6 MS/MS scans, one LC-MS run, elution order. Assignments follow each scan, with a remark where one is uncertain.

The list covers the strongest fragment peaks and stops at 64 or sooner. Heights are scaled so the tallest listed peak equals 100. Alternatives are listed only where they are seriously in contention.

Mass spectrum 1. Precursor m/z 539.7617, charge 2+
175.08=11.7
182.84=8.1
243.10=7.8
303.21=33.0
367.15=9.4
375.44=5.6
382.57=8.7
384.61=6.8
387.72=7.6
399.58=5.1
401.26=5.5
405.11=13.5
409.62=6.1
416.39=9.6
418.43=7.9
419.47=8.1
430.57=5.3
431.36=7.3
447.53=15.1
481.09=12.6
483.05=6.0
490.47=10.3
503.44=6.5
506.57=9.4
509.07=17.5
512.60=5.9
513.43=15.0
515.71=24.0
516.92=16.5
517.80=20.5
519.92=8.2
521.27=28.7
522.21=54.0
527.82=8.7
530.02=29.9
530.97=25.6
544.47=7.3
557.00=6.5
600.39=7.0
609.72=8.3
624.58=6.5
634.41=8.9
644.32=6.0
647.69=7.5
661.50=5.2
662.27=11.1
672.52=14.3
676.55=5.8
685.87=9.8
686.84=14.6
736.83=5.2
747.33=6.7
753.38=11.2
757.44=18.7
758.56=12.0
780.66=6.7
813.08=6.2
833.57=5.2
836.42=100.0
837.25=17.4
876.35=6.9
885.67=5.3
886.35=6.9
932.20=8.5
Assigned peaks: no assignments
Leading candidate: no confident match

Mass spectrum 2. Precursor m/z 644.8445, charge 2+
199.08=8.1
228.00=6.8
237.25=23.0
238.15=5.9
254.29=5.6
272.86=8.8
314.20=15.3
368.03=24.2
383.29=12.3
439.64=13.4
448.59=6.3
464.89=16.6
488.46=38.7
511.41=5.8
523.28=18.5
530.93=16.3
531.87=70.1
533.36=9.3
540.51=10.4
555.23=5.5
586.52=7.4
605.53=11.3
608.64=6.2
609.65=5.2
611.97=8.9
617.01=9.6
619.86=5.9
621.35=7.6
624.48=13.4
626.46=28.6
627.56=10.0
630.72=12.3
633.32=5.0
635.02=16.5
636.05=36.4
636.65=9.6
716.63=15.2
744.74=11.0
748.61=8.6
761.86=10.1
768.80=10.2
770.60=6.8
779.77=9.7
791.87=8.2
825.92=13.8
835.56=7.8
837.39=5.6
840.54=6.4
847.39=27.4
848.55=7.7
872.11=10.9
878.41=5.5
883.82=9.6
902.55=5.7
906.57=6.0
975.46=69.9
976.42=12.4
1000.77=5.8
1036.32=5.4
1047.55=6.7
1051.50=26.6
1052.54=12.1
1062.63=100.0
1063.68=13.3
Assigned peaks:
878.41 y8
439.64 y8 2+
975.46 y9 +P
488.46 y9 2+
1062.63 y10 +S
531.87 y10 2+
314.20 b3 +IIS
633.32 y6-NH3
621.35 b6-H2O
199.08 a2
383.29 a4
636.05 p-H2O 2+
976.42 y9 13C
1063.68 y10 13C
Leading candidate: IISPVESDSSVR, probability 90%
From protein: Exophilin-5 (EXPH5, Q8NEV8)
Organism: Homo sapiens

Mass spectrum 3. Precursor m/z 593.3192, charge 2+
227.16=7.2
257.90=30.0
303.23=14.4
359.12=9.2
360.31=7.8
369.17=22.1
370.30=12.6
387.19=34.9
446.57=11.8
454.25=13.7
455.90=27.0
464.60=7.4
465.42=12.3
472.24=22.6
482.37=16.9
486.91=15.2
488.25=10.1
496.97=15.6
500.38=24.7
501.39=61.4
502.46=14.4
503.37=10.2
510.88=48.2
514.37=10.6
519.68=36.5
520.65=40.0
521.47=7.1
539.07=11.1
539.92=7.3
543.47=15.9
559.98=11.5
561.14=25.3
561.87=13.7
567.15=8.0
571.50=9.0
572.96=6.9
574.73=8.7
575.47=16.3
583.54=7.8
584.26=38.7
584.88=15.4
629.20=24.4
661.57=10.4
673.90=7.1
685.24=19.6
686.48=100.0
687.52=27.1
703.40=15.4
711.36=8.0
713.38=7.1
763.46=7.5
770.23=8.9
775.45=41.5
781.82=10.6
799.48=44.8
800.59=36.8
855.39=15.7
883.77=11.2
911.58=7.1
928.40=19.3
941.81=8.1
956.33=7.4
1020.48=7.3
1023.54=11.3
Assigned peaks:
303.23 y2 +KR
799.48 y7
928.40 y8 +E
464.60 y8 2+
257.90 b3 +GAE
387.19 b4 +E
488.25 b5 +T
911.58 y8-NH3
369.17 b4-H2O
359.12 a4
584.26 p-H2O 2+
Leading candidate: GAEETLGPQKR, probability 35%

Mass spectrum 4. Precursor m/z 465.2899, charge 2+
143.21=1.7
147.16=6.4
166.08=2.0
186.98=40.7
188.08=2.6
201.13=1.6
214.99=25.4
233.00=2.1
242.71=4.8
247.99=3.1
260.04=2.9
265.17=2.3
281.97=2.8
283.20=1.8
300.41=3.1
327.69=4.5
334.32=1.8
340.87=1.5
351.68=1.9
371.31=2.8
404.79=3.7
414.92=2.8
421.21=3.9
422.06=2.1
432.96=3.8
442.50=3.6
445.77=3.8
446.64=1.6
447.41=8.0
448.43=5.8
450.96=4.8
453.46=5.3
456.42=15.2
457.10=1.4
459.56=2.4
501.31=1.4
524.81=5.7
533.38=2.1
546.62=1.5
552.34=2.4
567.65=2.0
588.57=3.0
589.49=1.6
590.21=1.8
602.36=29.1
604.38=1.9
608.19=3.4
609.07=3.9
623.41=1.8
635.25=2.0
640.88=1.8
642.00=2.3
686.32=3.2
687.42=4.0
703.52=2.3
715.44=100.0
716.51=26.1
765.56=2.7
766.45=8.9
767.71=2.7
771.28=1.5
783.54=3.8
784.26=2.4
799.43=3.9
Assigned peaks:
147.16 y1 +K
260.04 y2 +I
602.36 y5 +QTL
715.44 y6 +I
214.99 b2 +DV
783.54 b7
765.56 b7-H2O
766.45 b7-NH3
186.98 a2
456.42 p-H2O 2+
716.51 y6 13C
Leading candidate: DVIQTLIK, probability 40%; or TLINELVK, probability 15%
Another sequence also explains some of the peaks.

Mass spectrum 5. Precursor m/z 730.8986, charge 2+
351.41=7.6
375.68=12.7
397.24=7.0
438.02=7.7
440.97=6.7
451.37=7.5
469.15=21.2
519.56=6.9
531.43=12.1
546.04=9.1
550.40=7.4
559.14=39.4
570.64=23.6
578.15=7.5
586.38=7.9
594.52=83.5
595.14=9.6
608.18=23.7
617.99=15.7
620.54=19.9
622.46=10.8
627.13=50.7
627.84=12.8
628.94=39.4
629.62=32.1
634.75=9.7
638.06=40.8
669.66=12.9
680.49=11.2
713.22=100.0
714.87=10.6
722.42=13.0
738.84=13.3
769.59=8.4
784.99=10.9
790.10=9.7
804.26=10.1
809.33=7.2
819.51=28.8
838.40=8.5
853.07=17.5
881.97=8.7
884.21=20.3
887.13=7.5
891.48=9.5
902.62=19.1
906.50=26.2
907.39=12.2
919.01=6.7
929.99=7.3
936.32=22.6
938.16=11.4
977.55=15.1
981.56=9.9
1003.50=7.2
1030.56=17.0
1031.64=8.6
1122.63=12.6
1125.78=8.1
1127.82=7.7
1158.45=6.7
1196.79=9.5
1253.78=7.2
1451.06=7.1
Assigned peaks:
559.14 y4
819.51 y6 +FL
906.50 y7 +S
977.55 y8 +A
546.04 y9 2+ +L
594.52 y10 2+ +P
638.06 y11 2+ +S
902.62 b9
1030.56 b10 +Q
628.94 y11-H2O 2+
907.39 y7 13C
1031.64 b10 13C
Leading candidate: VSSPLASFLQQQR, probability 99%
From protein: Exophilin-5 (EXPH5, Q8NEV8)
Organism: Homo sapiens

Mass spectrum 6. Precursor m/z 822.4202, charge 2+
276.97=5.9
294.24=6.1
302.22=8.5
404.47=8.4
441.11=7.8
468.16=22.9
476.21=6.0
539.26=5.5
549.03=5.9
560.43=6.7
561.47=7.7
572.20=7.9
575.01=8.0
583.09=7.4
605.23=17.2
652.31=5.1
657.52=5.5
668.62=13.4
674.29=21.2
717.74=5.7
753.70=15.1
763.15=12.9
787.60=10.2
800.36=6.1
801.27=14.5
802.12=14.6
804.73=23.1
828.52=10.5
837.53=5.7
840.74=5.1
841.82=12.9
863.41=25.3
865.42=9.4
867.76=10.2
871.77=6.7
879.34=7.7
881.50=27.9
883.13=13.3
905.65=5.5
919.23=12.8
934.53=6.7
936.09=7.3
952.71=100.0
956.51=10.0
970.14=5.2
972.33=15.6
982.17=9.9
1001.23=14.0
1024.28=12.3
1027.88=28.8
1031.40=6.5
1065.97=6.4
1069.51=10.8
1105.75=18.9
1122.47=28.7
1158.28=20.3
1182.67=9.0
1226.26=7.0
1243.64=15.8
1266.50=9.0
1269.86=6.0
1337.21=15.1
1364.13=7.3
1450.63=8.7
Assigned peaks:
294.24 y2 +FK
468.16 y4 +SS
539.26 y5 +A
652.31 y6 +L
881.50 y8 +QT
952.71 y9 +A
1122.47 y11 +GI
1269.86 y12 +F
763.15 b8
934.53 y9-H2O
674.29 b7-H2O
863.41 y8-H2O or a9
1105.75 b11 or y11-NH3
Leading candidate: EASSFGIAQTLASSFK, probability 99%
From protein: Exophilin-5 (EXPH5, Q8NEV8)
Organism: Homo sapiens

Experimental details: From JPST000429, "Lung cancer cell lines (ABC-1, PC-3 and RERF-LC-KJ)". Derived from Homo sapiens. Peptides were produced with trypsin as the protease. The instrument was LTQ Orbitrap, and the fragmentation method was CID. Expect fragment mass errors of up to 0.5 m/z.